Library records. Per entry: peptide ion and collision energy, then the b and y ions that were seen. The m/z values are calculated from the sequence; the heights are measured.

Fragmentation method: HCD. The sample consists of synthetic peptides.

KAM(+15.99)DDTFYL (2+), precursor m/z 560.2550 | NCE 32
132.102	48	y1
295.165	56	y2
339.642	2	b6²⁺
347.175	2	b3
462.202	6	b4
577.229	11	b5
678.276	38	b6
825.345	100	b7
988.408	20	b8

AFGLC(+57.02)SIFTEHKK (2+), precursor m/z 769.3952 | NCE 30
147.113	27	y1
219.113	43	b2
276.134	100	b3
389.218	11	b4
412.267	31	y3
541.309	15	y4
575.290	25	y9²⁺
631.832	12	y10²⁺
642.357	24	y5
660.342	58	y11²⁺
733.877	17	y12²⁺
789.425	58	y6
989.541	70	y8
1149.572	92	y9

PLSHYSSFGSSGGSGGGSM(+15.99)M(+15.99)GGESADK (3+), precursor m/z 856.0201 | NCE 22
147.113	30	y1
262.140	49	y2
333.177	25	y3
420.209	73	y4
435.235	7	b4
479.186	22	y9²⁺
488.730	8	b9²⁺
522.702	33	y10²⁺
532.246	17	b10²⁺
549.251	14	y5
551.213	37	y11²⁺
575.762	16	b11²⁺
579.724	46	y12²⁺
598.298	16	b5
604.273	16	b12²⁺
606.273	22	y6
608.234	100	y13²⁺
632.783	51	b13²⁺
651.750	67	y14²⁺
663.294	57	y7
676.299	54	b14²⁺
680.261	46	y15²⁺
685.330	19	b6
704.810	37	b15²⁺
708.772	45	y16²⁺
733.321	27	b16²⁺
752.288	50	y17²⁺
761.831	31	b17²⁺
772.362	18	b7
795.804	13	y18²⁺
805.348	27	b18²⁺
810.330	40	y8
824.315	34	y19²⁺
878.865	27	b19²⁺
897.849	20	y20²⁺
919.431	29	b8
941.365	15	y21²⁺
952.383	28	b20²⁺
957.365	21	y9
976.452	22	b9
980.894	16	b21²⁺
1009.404	11	b22²⁺
1044.397	36	y10
1063.484	29	b10
1073.926	43	b23²⁺
1101.419	29	y11
1117.442	18	b24²⁺
1134.942	12	y24²⁺
1150.516	27	b11
1152.960	11	b25²⁺
1158.440	50	y12
1178.458	10	y25²⁺
1207.538	23	b12
1210.474	21	b26²⁺
1215.462	64	y13
1264.559	22	b13
1302.494	23	y14
1351.591	35	b14
1359.515	12	y15
1408.613	11	b15
1416.537	11	y16
1465.634	15	b16

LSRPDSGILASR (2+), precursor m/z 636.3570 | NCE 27
175.119	28	y1
201.123	6	b2
357.224	55	b3
458.248	12	y9²⁺
470.267	9	b9²⁺
569.304	100	b5
579.815	6	y11²⁺
616.378	12	y6
703.410	88	y7
826.442	14	b8
915.489	80	y9
939.526	16	b9
1010.563	13	b10
1097.595	20	b11

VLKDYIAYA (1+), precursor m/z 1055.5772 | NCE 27
213.160	9	b2
456.282	39	b4
619.345	57	b5
732.429	100	b6
803.466	87	b7
843.425	21	y7
966.529	90	b8

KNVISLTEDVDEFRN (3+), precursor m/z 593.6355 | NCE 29
133.061	11	y1
243.145	2	b2
283.140	6	y4²⁺
289.162	7	y2
340.654	2	y5²⁺
342.214	7	b3
378.734	5	b7²⁺
390.188	3	y6²⁺
436.230	28	y3
443.256	2	b8²⁺
455.298	21	b4
500.769	3	b9²⁺
542.330	15	b5
565.273	26	y4
619.288	1	y10²⁺
655.414	27	b6
680.300	100	y5
756.461	14	b7
779.368	17	y6
823.923	5	b14²⁺
885.504	6	b8
894.395	26	y7
1000.531	35	b9
1023.438	9	y8
1099.599	2	b10
1124.485	2	y9
1214.626	1	b11

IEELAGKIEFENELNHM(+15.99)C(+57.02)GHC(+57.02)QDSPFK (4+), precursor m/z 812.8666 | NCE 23
147.113	14	y1
243.134	100	b2
372.177	55	b3
391.234	7	y3
478.266	38	y4
485.261	17	b4
556.298	13	b5
625.924	4	y15³⁺
630.330	3	b11²⁺
663.938	23	y16³⁺
721.352	6	y6
751.872	11	b13²⁺
760.297	9	y12²⁺
790.028	17	b20³⁺
817.319	28	y13²⁺
836.684	8	y20³⁺
854.498	6	b8
873.861	15	y14²⁺
879.382	8	y21³⁺
881.382	8	y7
898.390	33	y22³⁺
922.069	33	y23³⁺
924.400	24	b23³⁺
933.965	5	b16²⁺
959.763	17	y24³⁺
983.541	6	b9
995.404	12	y16²⁺
1002.777	50	y25³⁺
1034.785	7	b26³⁺
1045.792	14	y26³⁺
1254.522	6	y20²⁺

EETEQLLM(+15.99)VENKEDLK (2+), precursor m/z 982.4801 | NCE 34
147.113	92	y1
259.092	82	b2
260.197	100	y2
375.224	61	y3
504.266	38	y4
617.241	24	b5
632.361	47	y5
746.404	37	y6
875.447	52	y7
974.515	69	y8
1121.551	49	y9

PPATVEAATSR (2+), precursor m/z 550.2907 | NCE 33
175.119	11	y1
195.113	10	b2
262.151	1	y2
266.150	11	b3
363.199	5	y3
367.196	8	y7²⁺
367.198	8	b4
417.719	1	y8²⁺
434.236	10	y4
453.238	2	y9²⁺
466.266	4	b5
501.764	100	y10²⁺
505.273	27	y5
595.309	7	b6
634.315	43	y6
666.346	3	b7
733.384	25	y7
737.383	4	b8
834.432	46	y8
838.430	4	b9
905.469	39	y9
1002.521	59	y10